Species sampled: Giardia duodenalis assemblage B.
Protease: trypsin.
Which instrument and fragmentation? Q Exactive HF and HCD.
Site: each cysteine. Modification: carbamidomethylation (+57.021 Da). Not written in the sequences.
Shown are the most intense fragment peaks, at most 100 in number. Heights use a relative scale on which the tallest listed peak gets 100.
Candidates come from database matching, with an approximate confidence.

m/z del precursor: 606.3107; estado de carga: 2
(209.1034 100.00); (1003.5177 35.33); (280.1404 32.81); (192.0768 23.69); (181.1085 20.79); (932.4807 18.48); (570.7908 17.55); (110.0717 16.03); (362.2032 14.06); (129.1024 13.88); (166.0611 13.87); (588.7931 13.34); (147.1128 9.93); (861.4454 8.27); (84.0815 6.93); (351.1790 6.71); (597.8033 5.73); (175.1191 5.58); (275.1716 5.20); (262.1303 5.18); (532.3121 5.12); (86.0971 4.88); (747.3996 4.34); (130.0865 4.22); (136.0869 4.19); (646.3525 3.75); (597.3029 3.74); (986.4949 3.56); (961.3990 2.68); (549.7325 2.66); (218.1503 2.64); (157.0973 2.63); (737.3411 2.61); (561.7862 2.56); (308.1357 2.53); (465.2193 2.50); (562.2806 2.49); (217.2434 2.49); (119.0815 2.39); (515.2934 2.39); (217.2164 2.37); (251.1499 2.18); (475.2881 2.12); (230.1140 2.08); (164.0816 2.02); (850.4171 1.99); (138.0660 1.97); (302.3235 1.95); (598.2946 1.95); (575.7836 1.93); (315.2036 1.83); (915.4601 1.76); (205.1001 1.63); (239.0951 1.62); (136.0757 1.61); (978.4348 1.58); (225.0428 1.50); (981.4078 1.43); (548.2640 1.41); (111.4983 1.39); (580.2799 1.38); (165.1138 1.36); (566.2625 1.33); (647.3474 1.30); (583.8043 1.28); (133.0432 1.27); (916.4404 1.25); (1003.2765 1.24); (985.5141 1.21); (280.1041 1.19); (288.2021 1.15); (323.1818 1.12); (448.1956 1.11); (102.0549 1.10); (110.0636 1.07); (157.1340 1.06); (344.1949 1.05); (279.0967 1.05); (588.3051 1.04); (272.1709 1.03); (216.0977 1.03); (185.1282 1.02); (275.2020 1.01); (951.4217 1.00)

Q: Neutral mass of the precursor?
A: A neutral mass of 1210.607 Da follows from (m/z − 1.00728) × 2.

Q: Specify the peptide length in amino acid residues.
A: Its length is 13 residues.

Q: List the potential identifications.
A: AHAANTNGISGAK 0.99

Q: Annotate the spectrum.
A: 84.0815 is imm. K-NH3, 86.0971 is imm. L/I, 110.0717 is imm. H, 129.1024 is y1-H2O, 130.0865 is y1-NH3, 147.1128 is y1, 181.1085 is a2, 209.1034 is b2, 216.0977 is internal-NT, 218.1503 is y2, 262.1303 is b3-H2O, 275.1716 is y3, 280.1404 is b3, 323.1818 is a4, 344.1949 is y4-H2O, 351.1790 is b4, 362.2032 is y4, 448.1956 is b5-NH3, 465.2193 is b5, 475.2881 is y5, 532.3121 is y6, 561.7862 is y12-H2O(2+), 562.2806 is y12-NH3(2+), 570.7908 is y12(2+), 597.3029 is parent-H2O(2+), 597.8033 is parent-NH3(2+), 646.3525 is y7, 747.3996 is y8, 850.4171 is b9, 861.4454 is y9, 915.4601 is y10-NH3, 932.4807 is y10, 985.5141 is y11-H2O, 986.4949 is y11-NH3, 1003.5177 is y11